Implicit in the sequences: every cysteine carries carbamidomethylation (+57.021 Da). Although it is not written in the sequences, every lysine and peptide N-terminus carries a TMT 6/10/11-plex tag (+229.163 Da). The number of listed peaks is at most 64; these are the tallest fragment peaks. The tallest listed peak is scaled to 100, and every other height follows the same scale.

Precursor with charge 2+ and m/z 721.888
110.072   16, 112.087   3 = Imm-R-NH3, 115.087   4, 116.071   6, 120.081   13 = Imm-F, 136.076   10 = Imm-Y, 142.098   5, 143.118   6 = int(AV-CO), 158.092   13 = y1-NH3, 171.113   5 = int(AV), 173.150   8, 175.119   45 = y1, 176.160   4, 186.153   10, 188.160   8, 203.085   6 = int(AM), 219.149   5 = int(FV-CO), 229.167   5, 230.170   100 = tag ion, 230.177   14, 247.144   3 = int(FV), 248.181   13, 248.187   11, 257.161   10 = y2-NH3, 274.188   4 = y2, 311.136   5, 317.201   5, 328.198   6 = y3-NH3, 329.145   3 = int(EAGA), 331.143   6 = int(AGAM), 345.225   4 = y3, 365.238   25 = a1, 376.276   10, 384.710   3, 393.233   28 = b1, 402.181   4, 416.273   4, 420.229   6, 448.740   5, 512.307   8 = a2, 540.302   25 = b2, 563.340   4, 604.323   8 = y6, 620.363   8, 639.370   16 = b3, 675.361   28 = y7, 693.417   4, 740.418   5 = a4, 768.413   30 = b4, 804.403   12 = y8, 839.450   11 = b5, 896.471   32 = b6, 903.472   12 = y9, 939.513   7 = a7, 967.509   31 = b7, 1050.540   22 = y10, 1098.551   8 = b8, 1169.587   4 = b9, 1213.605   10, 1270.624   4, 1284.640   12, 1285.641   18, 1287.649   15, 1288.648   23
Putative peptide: YFVEAGAMAVR
Confidence in the match: 0.99
Other possibilities: none close
Modified residues: only the fixed ones | Formula: C63[13C]4H104N15[15N]O17S | Share of listed intensity explained: 69% | Bond coverage: 10 of 10 | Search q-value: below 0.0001 | Protein: T-complex protein 1 subunit alpha (TCP1, P17987) | Location: 299-309 | Protein's organism: Homo sapiens | Precursor neutral mass: 1441.761 Da | Residues whose order the peaks leave open: none

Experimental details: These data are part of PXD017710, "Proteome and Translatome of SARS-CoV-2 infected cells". Organism(s): Homo sapiens. Conditions of this sample: run type: fraction series; material: cells; fraction: 6. Proteins were proteolysed with trypsin. Instrument and fragmentation method: Q Exactive HF, HCD.